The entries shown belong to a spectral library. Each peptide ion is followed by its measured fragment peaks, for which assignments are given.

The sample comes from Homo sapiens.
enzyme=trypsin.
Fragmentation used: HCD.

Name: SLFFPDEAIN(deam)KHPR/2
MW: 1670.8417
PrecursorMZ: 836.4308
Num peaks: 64
120.081 23 imm(F)
173.129 13 a2
175.119 3 y1
201.124 26 b2
213.087 3 internal PD
231.124 1
267.150 10 internal FF-CO
272.172 27 y2
295.145 5 internal FF
303.171 16
330.182 3 b3-H2O
342.131 11 internal PDE
348.193 95 b3
360.156 3 internal FPD
409.232 30 y3
413.168 5 internal PDEA
436.224 1
450.240 3
467.267 16 a4
477.250 3 b4-H2O
483.262 3 y8(2+)
489.199 4 internal FPDE
495.262 20 b4
507.224 1 internal FFPD
526.252 4 internal PDEAI
537.327 50 y4
540.777 2 y9(2+)
580.297 3 y10-H2O(2+)
589.303 74 y10(2+)
592.313 2 b5
641.278 7 internal PDEAIN(deam)
652.355 29 y5
653.829 3 y11-H2O(2+)
654.335 3 y11-H2O(2+) 13C
662.838 55 y11(2+)
689.315 3
707.341 4 b6
727.363 2 y12-H2O(2+)
727.865 2 y12-NH3(2+)
736.372 34 y12(2+)
765.439 9 y6
769.371 3
788.348 3
793.415 2
808.388 3
818.374 3 b7-H2O
827.426 22 prec-H2O(2+)
827.925 26 prec-H2O(2+) 13C
889.414 3 b8-H2O
907.420 5 b8
916.445 1
965.519 13 y8
1002.498 2 b9-H2O
1020.506 6 b9
1080.548 7 y9
1135.534 9 b10
1159.592 3 y10-H2O
1177.600 100 y10
1263.635 3 b11
1324.668 11 y11
1382.682 6 b12-H2O
1400.693 2 b12
1401.674 2
1471.733 3 y12
Confidence in the match: very high, 99%

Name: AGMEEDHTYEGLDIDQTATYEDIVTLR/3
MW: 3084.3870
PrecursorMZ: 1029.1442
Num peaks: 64
136.077 6 imm(Y)
175.120 19 y1
201.124 13 internal VT
212.104 5 internal QT-H2O
229.119 11 internal LD
230.115 6 internal QT
237.125 5 internal TY-CO
244.093 12 internal DQ
265.120 5 internal TY
286.141 13 internal GLD
288.204 9 y2
310.105 6
327.131 14 internal DQT-H2O
344.147 8 internal DID
345.143 9 internal DQT
357.178 4 internal IDQ
389.252 37 y3
415.184 5 internal EGLD
472.205 4 internal DIDQ
488.321 23 y4
601.407 35 y5
610.730 5 b11(2+)
653.280 8
696.365 5 y12-H2O(2+)
715.784 7 b13-H2O(2+)
716.432 30 y6
724.789 38 b13(2+)
770.280 11 b7
781.331 5 b14(2+)
838.845 8 b15(2+)
845.476 57 y7
853.324 5 b8-H2O
871.329 12 b8
944.392 8 b17-H2O(2+)
944.878 7 b17-NH3(2+)
953.396 14 b17(2+)
1008.541 66 y8
1016.391 10 b9-H2O
1017.807 5
1023.476 5
1034.387 18 b9
1091.581 4 y9-H2O
1109.589 100 y9
1162.610 8 y10-H2O
1163.427 33 b10
1180.628 85 y10
1220.458 20 b11
1263.659 6 y11-H2O
1264.669 6 y11-H2O 13C
1281.676 49 y11
1333.536 27 b12
1377.540 5
1392.706 8 y12-NH3
1409.723 10 y12
1410.764 9
1430.567 5 b13-H2O
1431.551 5
1448.568 50 b13
1451.559 4
1507.748 8
1524.763 21 y13
1561.657 23 b14
1676.677 18 b15
1804.745 6 b16
Confidence in the match: very high, 99%

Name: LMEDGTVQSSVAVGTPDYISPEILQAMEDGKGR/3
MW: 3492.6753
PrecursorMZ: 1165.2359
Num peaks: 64
136.076 14 imm(Y)
169.133 55
213.087 24 internal PD
217.137 76 a2
232.140 27 y2
245.132 52 b2
340.187 13 internal PEI
374.174 19 b3
376.154 28
417.257 79 y4
489.192 16
532.284 26 y5
576.266 19 internal PDYIS
629.257 27 b6-H2O
647.270 27 b6
661.325 25 y6
722.365 63 y13(2+)
728.328 45 b7-H2O
746.340 32 b7
765.882 70 y14(2+)
792.372 32 y7
822.420 21 y15(2+)
863.404 52 y8
874.398 21 b8
903.957 20 y16(2+)
961.434 17 b9
991.466 47 y9
1009.999 76 y18(2+)
1060.521 16 y19(2+)
1061.021 27 y19(2+) 13C
1089.033 85 y20(2+)
1104.546 54 y10
1129.514 27 b11-H2O
1138.568 37 y21(2+)
1162.630 20
1163.634 88
1174.087 60 y22(2+)
1174.585 100 y22(2+) 13C
1200.552 14 b12-H2O
1217.637 15 y11
1218.592 25
1219.579 19
1223.630 19 y23(2+)
1224.117 27
1267.139 29 y24(2+)
1299.620 19 b13-H2O
1300.642 15
1301.628 15 y25-H2O(2+)
1310.657 45 y25(2+)
1317.639 19 b13
1365.680 15 y26-H2O(2+)
1366.179 29 y26-NH3(2+)
1374.686 53 y26(2+)
1424.224 24 y27(2+)
1443.727 84 y13
1475.706 23 b15
1503.240 13 y29(2+)
1503.740 30 y29(2+) 13C
1530.759 88 y14
1625.768 22
1643.856 16 y15
2019.016 21
2019.986 31
2020.956 21
Confidence in the match: very high, 99%